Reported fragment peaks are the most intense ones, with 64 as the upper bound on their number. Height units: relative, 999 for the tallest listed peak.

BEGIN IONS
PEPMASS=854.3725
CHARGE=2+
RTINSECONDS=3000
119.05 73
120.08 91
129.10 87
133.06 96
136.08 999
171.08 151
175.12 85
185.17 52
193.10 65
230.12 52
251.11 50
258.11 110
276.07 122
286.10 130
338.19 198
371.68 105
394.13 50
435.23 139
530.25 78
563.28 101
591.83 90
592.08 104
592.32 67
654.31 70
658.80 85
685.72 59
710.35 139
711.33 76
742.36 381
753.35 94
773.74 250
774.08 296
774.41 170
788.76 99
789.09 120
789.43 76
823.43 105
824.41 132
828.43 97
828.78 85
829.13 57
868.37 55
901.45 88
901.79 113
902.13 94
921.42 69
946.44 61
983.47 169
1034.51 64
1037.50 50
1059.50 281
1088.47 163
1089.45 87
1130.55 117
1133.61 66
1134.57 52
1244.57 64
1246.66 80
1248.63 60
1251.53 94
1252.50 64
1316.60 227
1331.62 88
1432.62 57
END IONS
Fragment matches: 983.47 -> y_8 | 435.23 -> y_4 | 710.35 -> y_6 | 276.07 -> b_2 | 1130.55 -> y_9 | 823.43 -> y_7 | 563.28 -> y_5 | 120.08 -> imm. F | 1331.62 -> y_11 | 129.10 -> y_1-H2O | 1244.57 -> y_10
Candidates, best first: {"DC[+57.0215]TSNFC[+57.0215]LFQSNSK": "90%"}
Formula: C70H106N20O26S2 | Calculated mass: 1706.7029 Da | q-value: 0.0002 | Source protein: Serotransferrin (TF, Q29443) | Position in protein: 640-653 | Organism: Bos taurus | Specificity: one end was not made by the enzyme | Stretches of unproven order: D1-C2, S11-K14

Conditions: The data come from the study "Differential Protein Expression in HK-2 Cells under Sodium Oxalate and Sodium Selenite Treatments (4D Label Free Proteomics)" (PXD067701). The origin of the sample is Homo sapiens. Sample details: strain: HK-2; material: cells; treatment: sodium oxalate. Digestion: trypsin. Which instrument and fragmentation? Q Exactive and HCD.